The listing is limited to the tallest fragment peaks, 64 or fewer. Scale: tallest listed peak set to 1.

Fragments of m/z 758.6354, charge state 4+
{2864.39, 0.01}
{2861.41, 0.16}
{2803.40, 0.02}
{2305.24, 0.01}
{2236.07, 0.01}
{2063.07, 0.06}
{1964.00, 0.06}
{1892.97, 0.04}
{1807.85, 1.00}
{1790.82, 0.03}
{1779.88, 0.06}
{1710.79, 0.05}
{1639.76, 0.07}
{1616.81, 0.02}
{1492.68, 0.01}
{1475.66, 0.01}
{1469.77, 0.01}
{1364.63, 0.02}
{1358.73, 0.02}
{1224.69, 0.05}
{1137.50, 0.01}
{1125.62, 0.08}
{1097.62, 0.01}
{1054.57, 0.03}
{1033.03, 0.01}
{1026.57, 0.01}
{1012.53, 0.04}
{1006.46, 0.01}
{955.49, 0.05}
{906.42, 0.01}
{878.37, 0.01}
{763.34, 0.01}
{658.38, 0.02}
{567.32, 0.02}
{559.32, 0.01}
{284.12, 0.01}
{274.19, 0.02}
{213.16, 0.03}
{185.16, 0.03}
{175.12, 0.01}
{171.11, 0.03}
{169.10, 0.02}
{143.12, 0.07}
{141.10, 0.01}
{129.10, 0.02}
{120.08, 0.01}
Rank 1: AVGPEITKTDLVPAFQNLMKDC[+57.0215]EAEVR - 99%
Modified residues: carbamidomethylation on C22
Elemental formula: C131H215N35O43S2
Monoisotopic mass: 3030.5154 Da
Error: -1.0 ppm
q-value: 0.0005
Precursor neutral mass: 3030.512 Da
Annotation:
{2864.39, 0.01} ?
{2861.41, 0.16} y(25)
{2803.40, 0.02} ?
{2305.24, 0.01} ?
{2236.07, 0.01} y(19)
{2063.07, 0.06} ?
{1964.00, 0.06} ?
{1892.97, 0.04} ?
{1807.85, 1.00} y(15)
{1790.82, 0.03} y(15)-NH3
{1779.88, 0.06} ?
{1710.79, 0.05} y(14)
{1639.76, 0.07} y(13)
{1616.81, 0.02} ?
{1492.68, 0.01} y(12)
{1475.66, 0.01} y(12)-NH3
{1469.77, 0.01} ?
{1364.63, 0.02} y(11)
{1358.73, 0.02} ?
{1224.69, 0.05} b(12)
{1137.50, 0.01} y(9)
{1125.62, 0.08} b(11)
{1097.62, 0.01} a(11)
{1054.57, 0.03} ?
{1033.03, 0.01} ?
{1026.57, 0.01} ?
{1012.53, 0.04} b(10)
{1006.46, 0.01} y(8)
{955.49, 0.05} ?
{906.42, 0.01} ?
{878.37, 0.01} y(7)
{763.34, 0.01} y(6)
{658.38, 0.02} ?
{567.32, 0.02} b(6)
{559.32, 0.01} ?
{284.12, 0.01} internal GPE
{274.19, 0.02} y(2)
{213.16, 0.03} internal LV
{185.16, 0.03} internal LV-CO
{175.12, 0.01} y(1)
{171.11, 0.03} b(2)
{169.10, 0.02} internal PA
{143.12, 0.07} a(2)
{141.10, 0.01} internal PA-CO
{129.10, 0.02} ?
{120.08, 0.01} F immonium

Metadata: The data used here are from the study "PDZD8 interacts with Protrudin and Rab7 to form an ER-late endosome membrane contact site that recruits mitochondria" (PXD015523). Organism of origin: Homo sapiens. The sample: strain: HCT116; material: cells; treatment: DSP crosslinking; extract: immunoprecipitation, on-bead tryptic digest. Digestion protease: trypsin. Instrument used: Q Exactive Plus. Fragment m/z values are singly charged equivalents where a charge could be assigned, and as recorded otherwise.